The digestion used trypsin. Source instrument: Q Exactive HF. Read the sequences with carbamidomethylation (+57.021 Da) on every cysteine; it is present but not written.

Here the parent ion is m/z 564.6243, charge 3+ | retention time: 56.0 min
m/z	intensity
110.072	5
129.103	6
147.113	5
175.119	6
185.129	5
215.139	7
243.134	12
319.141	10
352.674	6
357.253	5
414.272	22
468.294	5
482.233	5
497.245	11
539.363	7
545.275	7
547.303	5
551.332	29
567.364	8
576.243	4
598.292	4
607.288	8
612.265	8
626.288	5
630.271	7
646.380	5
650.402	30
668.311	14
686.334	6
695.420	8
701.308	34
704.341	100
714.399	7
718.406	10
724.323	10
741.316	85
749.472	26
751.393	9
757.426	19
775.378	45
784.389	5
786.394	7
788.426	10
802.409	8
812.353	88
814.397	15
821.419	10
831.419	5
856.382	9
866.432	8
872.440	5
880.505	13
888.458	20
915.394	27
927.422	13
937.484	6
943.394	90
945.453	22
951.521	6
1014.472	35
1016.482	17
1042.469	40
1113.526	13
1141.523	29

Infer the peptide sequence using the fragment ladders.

With m/z 564.6243 and charge 3+, the precursor has a neutral mass of 1690.851 Da.

Reading the y ions from the C-terminus, with water plus a proton (19.018) as the start:
y1 147.113: +128.095 = K
y3 357.253: +210.140 = a gap that could be L/I + P
y4 414.272: +57.019 = G
y5 551.332: +137.060 = H
y6 650.402: +99.070 = V
y7 749.472: +99.070 = V
y8 880.505: +131.033 = M
Going from the last y ion to the whole peptide (MH+): 811.35 = an unassigned stretch

b ladder (N-terminus first), start = proton (1.007):
b ion 497.245: +496.238 = an unassigned stretch
b ion 626.288: +129.043 = E
b ion 741.316: +115.028 = D
b ion 812.353: +71.037 = A
b ion 943.394: +131.041 = M
b ion 1042.469: +99.075 = V
b ion 1141.523: +99.054 = V

Combined: {496.238}EDAMVVHG{210.140}K. These steps give only the mass of each gap.

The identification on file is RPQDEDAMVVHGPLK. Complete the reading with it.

RPQD weighs 496.239, for the gap of 496.238.
PL weighs 210.137, for the gap of 210.140.
Peptide mass: 1690.846 Da (calculated).

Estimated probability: 99%
Fragment annotation: 110.072 -> imm. H, 129.103 -> y1-18, 147.113 -> y1, 357.253 -> y3, 414.272 -> y4, 497.245 -> b4, 551.332 -> y5, 598.292 -> a5, 626.288 -> b5, 650.402 -> y6, 668.311 -> b12^2, 741.316 -> b6, 749.472 -> y7, 812.353 -> b7, 880.505 -> y8, 915.394 -> a8, 943.394 -> b8, 1014.472 -> a9, 1042.469 -> b9, 1141.523 -> b10